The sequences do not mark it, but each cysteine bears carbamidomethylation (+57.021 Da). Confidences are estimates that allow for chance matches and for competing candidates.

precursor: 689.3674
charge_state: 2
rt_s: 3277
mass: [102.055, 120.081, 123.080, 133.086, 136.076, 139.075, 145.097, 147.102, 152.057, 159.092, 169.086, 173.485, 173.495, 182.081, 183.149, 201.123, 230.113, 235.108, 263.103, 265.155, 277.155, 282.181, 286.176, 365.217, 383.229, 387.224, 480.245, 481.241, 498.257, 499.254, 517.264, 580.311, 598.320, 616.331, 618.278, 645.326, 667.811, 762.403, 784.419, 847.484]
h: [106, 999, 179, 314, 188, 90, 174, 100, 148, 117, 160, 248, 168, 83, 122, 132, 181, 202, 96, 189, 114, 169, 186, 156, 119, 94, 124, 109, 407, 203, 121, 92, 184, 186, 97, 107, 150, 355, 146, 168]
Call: TQSSLVPALTDFV
Posterior probability: 90%
Alternatives: none
Modified residues: none
Calculated monoisotopic mass: 1376.7187 Da
Share of listed intensity explained: 50%
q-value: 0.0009
Protein: Protein CutA (CUTA, O60888)
Residues: 125-137
Specificity: one end was not made by the enzyme
Identified fragments:
265.155 → y2
762.403 → y7
230.113 → b2
517.264 → b5
616.331 → b6
784.419 → b8
499.254 → b5-H2O
598.320 → b6-H2O
282.181 → int. PAL
286.176 → int. ALT
383.229 → int. PALT
387.224 → int. SSLV
498.257 → int. PALTD
645.326 → int. PALTDF
120.081 → immonium F

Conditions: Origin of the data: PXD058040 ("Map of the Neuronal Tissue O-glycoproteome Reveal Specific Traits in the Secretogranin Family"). The biological source of the sample is Homo sapiens. Experimental condition: strain: SH-SY5Y; material: conditioned culture medium (secretome); genotype: wild type; medium: serum-free RPMI. Protease: trypsin. Tandem mass spectra were obtained on Orbitrap Fusion by means of HCD fragmentation.